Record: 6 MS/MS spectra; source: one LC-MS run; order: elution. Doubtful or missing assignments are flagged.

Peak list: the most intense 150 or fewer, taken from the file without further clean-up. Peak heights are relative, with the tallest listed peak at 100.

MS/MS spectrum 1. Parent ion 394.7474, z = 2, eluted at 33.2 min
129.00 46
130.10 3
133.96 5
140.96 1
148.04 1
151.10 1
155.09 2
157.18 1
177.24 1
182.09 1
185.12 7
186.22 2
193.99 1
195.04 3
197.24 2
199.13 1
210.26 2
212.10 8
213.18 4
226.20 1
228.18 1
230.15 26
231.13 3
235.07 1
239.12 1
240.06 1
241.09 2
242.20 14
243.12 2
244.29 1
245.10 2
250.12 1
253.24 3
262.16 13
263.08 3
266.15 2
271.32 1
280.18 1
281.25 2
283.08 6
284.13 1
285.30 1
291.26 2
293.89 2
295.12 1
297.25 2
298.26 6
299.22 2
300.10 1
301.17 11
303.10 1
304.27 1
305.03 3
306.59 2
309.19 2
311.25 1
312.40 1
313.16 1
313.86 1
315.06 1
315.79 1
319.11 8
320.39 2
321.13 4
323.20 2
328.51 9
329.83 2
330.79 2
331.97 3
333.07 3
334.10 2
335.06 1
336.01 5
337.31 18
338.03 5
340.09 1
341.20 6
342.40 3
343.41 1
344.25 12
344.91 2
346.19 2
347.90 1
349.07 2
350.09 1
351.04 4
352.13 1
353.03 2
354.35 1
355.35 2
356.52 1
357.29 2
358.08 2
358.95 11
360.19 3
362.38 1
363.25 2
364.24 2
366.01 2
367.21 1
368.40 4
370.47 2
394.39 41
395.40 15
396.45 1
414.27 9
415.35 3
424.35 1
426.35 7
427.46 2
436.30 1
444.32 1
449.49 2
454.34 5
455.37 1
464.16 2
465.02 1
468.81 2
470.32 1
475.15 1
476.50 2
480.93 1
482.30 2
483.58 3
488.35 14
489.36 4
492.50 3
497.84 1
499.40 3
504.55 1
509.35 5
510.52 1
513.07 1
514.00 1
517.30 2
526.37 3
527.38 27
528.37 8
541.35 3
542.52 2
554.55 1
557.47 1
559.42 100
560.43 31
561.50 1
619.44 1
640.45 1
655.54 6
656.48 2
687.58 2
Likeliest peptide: TKALLKD [90%]
Formula: C35H65N9O11 | Calculated monoisotopic mass: 787.4804 Da | Precursor mass error: -0.1 ppm | Explained intensity: 42% | Backbone bonds with an ion: 6 of 6 | Neutral mass: 787.480 Da | Order not shown by the fragments: none
What each peak is: 262.16 (y2), 488.35 (y4), 559.42 (y5), 344.25 (y6^2), 230.15 (b2), 301.17 (b3), 414.27 (b4), 527.38 (b5), 655.54 (b6), 328.51 (b6^2), 541.35 (y5-18), 212.10 (b2-18), 509.35 (b5-18), 415.35 (b4 iso1), 489.36 (y4 iso1), 510.52 (b5-18 iso1), 528.37 (b5 iso1), 560.43 (y5 iso1), 656.48 (b6 iso1)

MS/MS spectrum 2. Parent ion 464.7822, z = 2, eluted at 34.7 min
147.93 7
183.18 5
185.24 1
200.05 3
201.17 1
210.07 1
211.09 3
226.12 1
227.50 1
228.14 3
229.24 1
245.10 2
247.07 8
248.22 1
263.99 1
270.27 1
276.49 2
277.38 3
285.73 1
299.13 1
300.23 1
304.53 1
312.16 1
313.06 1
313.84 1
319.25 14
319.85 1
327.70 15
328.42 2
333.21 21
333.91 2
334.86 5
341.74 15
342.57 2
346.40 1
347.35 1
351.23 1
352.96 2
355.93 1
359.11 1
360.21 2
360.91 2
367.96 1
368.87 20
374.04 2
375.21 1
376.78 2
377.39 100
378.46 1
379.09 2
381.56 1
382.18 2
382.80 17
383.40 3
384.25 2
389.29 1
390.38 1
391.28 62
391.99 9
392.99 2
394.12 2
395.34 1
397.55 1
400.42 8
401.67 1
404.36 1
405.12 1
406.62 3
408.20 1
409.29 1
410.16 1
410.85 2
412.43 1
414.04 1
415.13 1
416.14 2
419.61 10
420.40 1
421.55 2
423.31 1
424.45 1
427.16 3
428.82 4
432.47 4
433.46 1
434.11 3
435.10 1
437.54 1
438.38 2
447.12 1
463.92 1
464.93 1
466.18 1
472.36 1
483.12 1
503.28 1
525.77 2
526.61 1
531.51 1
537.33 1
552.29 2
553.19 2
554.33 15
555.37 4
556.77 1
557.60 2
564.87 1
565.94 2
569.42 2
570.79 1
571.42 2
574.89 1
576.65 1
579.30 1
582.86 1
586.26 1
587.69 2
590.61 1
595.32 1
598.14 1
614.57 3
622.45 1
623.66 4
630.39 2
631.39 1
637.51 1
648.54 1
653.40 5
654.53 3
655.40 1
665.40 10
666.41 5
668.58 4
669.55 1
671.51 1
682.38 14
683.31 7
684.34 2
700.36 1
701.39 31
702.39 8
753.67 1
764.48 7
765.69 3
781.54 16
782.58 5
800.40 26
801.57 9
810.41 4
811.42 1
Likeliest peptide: KVARNIVE [90%]
Formula: C40H73N13O12 | Calculated monoisotopic mass: 927.5502 Da | Precursor mass error: -0.3 ppm | Explained intensity: 35% | Backbone bonds with an ion: 5 of 7 | Taxon: Schizosaccharomyces pombe | Neutral mass: 927.550 Da | Order not shown by the fragments: A3-N5
What each peak is: 147.93 (y1), 247.07 (y2), 701.39 (y6), 800.40 (y7), 228.14 (b2), 569.42 (b5), 682.38 (b6), 341.74 (b6^2), 781.54 (b7), 391.28 (b7^2), 211.09 (b2-17), 665.40 (b6-17), 764.48 (b7-17), 200.05 (a2), 666.41 (b6-17 iso1), 702.39 (y6 iso1), 782.58 (b7 iso1), 801.57 (y7 iso1)

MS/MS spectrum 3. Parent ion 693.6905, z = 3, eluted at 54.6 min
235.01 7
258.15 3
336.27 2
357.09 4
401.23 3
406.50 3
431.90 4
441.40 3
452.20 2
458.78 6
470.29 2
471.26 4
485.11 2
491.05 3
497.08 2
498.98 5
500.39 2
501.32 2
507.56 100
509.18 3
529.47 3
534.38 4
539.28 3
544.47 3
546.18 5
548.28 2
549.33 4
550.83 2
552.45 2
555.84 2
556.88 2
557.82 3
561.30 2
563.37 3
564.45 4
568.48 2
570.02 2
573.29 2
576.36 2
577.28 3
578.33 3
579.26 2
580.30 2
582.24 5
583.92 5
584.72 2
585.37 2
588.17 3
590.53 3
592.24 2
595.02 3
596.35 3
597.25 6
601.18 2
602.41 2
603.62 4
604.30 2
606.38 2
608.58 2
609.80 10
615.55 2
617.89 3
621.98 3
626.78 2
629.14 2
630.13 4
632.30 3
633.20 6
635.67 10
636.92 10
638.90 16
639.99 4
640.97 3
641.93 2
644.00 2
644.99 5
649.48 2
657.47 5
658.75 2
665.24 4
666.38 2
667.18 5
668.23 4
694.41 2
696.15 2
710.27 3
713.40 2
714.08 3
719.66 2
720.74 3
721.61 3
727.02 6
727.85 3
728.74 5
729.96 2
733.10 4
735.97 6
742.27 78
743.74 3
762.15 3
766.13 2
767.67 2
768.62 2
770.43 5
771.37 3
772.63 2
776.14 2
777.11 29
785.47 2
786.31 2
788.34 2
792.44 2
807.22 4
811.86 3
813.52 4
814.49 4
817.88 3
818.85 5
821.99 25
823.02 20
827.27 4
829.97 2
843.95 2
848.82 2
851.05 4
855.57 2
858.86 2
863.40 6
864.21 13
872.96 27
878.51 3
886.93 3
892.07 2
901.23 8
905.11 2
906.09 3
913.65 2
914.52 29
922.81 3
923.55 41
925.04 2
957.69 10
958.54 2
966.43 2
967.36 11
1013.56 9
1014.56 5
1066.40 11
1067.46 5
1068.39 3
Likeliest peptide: none found
Neutral mass: 2078.050 Da

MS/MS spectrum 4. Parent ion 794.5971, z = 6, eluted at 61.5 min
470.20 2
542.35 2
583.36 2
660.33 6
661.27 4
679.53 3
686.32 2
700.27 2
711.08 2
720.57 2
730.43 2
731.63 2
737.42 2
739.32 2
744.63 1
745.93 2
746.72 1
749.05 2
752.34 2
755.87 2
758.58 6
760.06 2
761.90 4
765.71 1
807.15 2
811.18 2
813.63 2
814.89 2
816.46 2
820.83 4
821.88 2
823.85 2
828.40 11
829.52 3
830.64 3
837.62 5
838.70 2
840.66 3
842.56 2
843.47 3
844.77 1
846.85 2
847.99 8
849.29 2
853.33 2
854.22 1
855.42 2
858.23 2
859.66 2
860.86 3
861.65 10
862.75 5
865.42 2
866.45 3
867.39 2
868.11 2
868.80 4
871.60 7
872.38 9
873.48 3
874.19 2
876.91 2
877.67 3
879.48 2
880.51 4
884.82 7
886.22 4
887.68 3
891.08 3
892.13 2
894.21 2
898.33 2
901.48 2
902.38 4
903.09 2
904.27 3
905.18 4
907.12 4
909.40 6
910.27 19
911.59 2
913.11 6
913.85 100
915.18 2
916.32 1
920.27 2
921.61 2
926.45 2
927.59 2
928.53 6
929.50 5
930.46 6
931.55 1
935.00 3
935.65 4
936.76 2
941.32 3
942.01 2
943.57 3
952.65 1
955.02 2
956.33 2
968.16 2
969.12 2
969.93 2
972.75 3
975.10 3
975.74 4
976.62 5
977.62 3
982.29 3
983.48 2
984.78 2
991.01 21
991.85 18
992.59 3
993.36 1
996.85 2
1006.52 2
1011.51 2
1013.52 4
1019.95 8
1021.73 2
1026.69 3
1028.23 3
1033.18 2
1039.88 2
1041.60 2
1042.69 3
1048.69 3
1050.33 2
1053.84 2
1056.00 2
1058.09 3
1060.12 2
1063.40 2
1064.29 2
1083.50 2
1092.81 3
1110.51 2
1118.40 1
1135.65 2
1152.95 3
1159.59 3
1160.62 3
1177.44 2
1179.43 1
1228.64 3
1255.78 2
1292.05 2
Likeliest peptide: no peptide assigned
Neutral mass: 4761.539 Da

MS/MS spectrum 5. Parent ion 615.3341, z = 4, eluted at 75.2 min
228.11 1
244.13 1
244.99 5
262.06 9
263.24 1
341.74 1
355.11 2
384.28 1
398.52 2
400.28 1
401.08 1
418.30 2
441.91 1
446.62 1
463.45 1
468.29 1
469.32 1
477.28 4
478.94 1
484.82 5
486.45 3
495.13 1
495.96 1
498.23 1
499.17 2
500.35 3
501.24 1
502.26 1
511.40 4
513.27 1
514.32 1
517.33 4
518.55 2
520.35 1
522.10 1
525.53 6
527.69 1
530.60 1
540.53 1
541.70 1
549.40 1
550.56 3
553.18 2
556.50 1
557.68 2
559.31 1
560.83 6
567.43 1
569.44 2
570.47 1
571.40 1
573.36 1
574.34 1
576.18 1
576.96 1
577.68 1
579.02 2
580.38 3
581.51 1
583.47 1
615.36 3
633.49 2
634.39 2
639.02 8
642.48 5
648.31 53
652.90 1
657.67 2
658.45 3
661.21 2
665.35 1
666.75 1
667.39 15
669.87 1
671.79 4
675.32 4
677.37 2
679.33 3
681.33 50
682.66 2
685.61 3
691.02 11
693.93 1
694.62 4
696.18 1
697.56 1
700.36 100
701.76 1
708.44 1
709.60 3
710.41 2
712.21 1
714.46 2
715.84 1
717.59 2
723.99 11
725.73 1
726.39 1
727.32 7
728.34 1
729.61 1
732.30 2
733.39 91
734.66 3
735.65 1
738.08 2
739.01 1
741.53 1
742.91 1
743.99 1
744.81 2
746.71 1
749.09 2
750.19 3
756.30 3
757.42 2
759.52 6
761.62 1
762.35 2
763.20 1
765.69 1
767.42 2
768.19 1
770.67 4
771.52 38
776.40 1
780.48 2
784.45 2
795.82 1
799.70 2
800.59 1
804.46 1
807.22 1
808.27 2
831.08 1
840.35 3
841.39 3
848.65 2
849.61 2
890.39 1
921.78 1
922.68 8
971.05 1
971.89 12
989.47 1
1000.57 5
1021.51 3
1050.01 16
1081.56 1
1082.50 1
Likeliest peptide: not identified
Neutral mass: 2457.307 Da

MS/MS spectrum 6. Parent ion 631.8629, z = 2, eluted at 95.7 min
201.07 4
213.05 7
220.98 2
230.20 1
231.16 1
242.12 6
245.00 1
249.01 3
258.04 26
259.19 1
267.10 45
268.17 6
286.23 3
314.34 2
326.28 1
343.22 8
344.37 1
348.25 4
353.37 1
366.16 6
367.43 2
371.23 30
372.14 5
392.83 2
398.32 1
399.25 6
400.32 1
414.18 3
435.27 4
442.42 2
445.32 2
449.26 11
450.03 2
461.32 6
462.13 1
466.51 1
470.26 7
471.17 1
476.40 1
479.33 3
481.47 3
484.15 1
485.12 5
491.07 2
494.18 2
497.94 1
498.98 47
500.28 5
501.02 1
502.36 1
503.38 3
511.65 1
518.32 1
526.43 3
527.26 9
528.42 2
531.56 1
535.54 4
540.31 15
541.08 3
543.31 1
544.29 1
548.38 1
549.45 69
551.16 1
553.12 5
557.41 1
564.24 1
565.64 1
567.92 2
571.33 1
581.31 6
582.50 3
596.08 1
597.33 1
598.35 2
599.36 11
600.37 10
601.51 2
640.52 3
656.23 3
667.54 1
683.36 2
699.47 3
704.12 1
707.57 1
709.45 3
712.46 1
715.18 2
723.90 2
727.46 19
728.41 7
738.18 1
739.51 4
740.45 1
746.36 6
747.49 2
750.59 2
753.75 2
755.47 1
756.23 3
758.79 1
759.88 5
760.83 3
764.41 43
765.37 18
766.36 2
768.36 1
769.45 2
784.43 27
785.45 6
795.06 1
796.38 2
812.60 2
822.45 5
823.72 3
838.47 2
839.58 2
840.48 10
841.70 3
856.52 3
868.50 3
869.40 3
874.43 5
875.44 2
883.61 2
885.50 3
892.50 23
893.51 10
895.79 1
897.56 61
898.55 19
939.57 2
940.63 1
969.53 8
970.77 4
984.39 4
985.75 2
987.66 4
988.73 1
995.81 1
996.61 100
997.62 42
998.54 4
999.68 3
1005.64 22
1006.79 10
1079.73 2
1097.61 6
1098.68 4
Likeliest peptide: no reliable match
Neutral mass: 1261.711 Da

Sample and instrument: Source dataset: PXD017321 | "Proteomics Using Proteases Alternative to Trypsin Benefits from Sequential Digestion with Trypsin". Species sampled: Schizosaccharomyces pombe OY26. Recorded for this sample: strain: oy26; material: whole cell lysate; extract: in-gel digest with GluC. The protein sample was treated with Glu-C for digestion. Instrument: LTQ Orbitrap Elite, CID. Low-resolution MS/MS; allow 0.5 m/z on fragment masses.